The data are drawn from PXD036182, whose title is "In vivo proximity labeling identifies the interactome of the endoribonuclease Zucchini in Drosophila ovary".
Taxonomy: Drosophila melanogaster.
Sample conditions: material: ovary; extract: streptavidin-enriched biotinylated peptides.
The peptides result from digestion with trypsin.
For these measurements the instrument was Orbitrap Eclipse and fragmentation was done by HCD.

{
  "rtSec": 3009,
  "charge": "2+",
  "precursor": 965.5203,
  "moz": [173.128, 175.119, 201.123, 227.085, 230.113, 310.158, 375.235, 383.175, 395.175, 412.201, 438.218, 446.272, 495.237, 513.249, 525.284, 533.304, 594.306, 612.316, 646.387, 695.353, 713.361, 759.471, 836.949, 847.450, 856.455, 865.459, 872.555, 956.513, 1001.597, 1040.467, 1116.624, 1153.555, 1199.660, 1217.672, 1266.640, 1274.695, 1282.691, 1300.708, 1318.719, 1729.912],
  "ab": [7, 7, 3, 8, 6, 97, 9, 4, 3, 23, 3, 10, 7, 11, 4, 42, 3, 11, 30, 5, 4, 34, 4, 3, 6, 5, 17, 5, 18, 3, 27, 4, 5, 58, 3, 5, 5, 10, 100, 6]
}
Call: SLGK[Biotin]TTDEILLSATVR 90%
Mods: biotinylation on K4
Calculated monoisotopic mass: 1929.0241 Da
Matched intensity: 78%
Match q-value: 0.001
Protein's organism: Drosophila melanogaster
Order taken from the database: S1-L2, T14-V15
Interpreted peaks: 175.119 = y1 | 375.235 = y3 | 446.272 = y4 | 533.304 = y5 | 646.387 = y6 | 759.471 = y7 | 872.555 = y8 | 1001.597 = y9 | 1116.624 = y10 | 1217.672 = y11 | 1318.719 = y12 | 836.949 = y13^2 | 1729.912 = y14 | 865.459 = y14^2 | 201.123 = b2 | 612.316 = b4 | 713.361 = b5 | 1199.660 = y11-H2O | 1300.708 = y12-H2O | 856.455 = y14-H2O^2 | 594.306 = b4-H2O | 695.353 = b5-H2O | 1040.467 = b8-H2O | 1153.555 = b9-H2O | 1266.640 = b10-H2O | 173.128 = a2 | 956.513 = precursor-H2O^2 | 412.201 = int GK[Biotin] | 495.237 = int GK[Biotin]T-H2O | 513.249 = int GK[Biotin]T | 525.284 = int LGK[Biotin]